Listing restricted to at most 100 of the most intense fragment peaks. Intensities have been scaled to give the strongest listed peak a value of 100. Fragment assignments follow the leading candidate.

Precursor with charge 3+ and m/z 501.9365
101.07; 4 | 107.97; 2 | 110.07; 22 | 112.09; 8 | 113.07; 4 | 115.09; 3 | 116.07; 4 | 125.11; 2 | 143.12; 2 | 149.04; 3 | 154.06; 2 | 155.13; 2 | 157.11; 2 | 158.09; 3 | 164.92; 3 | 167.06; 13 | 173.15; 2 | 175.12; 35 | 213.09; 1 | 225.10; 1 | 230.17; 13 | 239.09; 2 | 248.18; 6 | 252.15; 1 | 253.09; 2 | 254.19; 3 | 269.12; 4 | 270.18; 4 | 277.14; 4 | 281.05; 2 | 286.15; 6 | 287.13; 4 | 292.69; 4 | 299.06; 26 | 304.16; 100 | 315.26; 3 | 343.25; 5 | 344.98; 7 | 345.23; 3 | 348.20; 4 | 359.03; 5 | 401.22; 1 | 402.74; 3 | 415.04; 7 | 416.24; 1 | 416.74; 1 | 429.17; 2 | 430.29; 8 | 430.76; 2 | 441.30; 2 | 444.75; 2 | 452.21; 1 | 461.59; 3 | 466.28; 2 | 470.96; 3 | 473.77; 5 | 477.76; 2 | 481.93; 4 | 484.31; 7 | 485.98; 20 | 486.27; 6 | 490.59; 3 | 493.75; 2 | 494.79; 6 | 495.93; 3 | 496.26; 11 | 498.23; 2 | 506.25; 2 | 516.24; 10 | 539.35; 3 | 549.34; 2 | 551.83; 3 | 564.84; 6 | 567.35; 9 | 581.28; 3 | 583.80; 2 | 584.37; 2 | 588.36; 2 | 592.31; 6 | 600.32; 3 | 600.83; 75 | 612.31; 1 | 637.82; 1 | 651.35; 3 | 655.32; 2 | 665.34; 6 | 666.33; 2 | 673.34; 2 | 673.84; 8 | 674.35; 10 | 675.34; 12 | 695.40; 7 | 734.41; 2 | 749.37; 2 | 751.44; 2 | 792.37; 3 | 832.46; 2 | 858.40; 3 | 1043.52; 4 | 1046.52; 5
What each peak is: 304.16 is y2; 600.83 is b8++; 175.12 is y1; 110.07 is immonium H; 230.17 is intact tag; 496.26 is p-NH3+++; 516.24 is y4; 567.35 is b3; 112.09 is immonium R-NH3; 430.29 is b2; 695.40 is b4; 592.31 is b8-NH3++; 665.34 is b9++; 486.27 is b6-NH3++; 286.15 is y2-H2O; 494.79 is b6++; 343.25 is b1; 287.13 is y2-NH3; 348.20 is b4++; 101.07 is immonium Q; 158.09 is y1-NH3; 581.28 is y9++; 539.35 is a3; 315.26 is a1; 495.93 is p-H2O+++; 792.37 is y6-NH3; 157.11 is y1-H2O; 498.23 is y4-H2O; 506.25 is internal HRPD; 832.46 is b5; 655.32 is y5-NH3; 549.34 is b3-H2O; 416.74 is b5++; 225.10 is internal SH; 213.09 is internal PD
Sequence: [TMT6plex]-LSHQHRPDER [99%]
Mods: a TMT 6/10/11-plex tag on the N-terminus
Theoretical neutral mass: 1502.7905 Da
Precursor mass error: -1.9 ppm
Explained intensity: 59%
Cleavages seen: 8 of 9
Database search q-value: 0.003
Protein: Myosin essential light chain (I6LKT3)
Location: 51-60
Order taken from the database: P7-D8

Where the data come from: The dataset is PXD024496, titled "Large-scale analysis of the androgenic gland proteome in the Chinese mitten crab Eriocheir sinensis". Organism(s): Eriocheir sinensis. Proteins were digested with trypsin. Instrument and fragmentation method: Q Exactive HF, HCD.